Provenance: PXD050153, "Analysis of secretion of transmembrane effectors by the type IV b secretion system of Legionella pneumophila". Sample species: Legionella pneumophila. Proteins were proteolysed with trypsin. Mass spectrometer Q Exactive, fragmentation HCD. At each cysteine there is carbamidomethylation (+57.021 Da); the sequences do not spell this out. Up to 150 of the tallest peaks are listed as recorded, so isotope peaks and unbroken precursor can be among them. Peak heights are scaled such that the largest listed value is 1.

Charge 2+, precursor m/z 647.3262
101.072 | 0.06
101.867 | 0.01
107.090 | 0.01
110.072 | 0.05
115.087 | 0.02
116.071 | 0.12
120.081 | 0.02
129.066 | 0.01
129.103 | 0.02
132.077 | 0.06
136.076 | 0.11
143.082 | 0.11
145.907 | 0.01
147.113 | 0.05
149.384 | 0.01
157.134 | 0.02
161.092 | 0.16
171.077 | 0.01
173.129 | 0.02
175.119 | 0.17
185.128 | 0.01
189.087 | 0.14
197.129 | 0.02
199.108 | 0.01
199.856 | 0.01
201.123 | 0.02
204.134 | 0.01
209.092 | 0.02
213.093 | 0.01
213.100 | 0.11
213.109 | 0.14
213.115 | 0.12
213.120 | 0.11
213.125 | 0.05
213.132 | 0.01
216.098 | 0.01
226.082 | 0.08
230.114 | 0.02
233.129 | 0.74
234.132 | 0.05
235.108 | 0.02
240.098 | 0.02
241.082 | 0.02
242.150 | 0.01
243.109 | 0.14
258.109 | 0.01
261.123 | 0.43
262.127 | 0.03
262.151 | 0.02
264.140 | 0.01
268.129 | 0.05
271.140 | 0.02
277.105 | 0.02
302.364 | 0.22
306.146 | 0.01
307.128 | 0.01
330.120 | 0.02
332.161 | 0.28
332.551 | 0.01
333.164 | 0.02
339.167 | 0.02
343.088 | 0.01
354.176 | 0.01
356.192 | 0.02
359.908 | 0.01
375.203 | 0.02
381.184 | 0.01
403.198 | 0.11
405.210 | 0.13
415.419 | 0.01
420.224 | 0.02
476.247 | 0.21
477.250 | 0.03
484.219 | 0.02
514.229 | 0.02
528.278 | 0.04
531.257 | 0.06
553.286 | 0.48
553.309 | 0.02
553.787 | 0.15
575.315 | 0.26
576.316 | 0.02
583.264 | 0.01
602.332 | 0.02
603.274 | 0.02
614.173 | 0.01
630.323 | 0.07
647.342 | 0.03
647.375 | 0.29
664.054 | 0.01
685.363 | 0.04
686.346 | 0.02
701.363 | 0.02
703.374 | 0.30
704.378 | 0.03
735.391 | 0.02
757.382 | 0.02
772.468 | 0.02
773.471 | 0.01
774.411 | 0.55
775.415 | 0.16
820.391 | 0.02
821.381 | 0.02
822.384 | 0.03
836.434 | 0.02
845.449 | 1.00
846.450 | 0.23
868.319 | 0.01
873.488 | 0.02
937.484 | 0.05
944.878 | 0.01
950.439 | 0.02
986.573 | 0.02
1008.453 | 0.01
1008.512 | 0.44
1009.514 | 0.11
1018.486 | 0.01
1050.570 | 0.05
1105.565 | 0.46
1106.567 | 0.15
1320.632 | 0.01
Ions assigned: 175.119 y1 +R; 405.210 y3 +TE; 476.247 y4 +A; 575.315 y5 +V; 703.374 y6 +Q; 774.411 y7 +A; 845.449 y8 +A; 1008.512 y9 +Y; 1105.565 y10 +P; 553.286 y10^2+; 189.087 b2 +ST; 685.363 y6-H2O; 686.346 y6-NH3; 757.382 y7-NH3; 171.077 b2-H2O; 268.129 b3-H2O; 161.092 a2; 115.087 internal-AA-CO; 143.082 internal-AA; 199.108 internal-TP; 233.129 internal-PY-CO; 235.108 internal-YA; 261.123 internal-PY; 271.140 internal-AAQ; 306.146 internal-YAA; 332.161 internal-PYA; 403.198 internal-PYAA; 531.257 internal-PYAAQ; 630.323 internal-PYAAQV; 101.072 Q immonium; 136.076 Y immonium; 234.132 internal-PY-CO M+1; 262.127 internal-PY M+1; 333.164 internal-PYA M+1; 477.250 y4 M+1; 553.787 y10^2+ M+1; 576.316 y5 M+1; 704.378 y6 M+1; 775.415 y7 M+1; 846.450 y8 M+1; 1009.514 y9 M+1; 1106.567 y10 M+1
Suggested sequence: STPYAAQVATER
ID confidence: 99%
Alternative assignments: -
Chemical formula: C55H88N16O20
Precursor error: +1.4 ppm
Matched intensity: 73%
Bond coverage: 9 of 11
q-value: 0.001
Protein's organism: Legionella pneumophila
Neutral mass: 1292.638 Da
Residues whose order the peaks leave open: S1-T2, T10-E11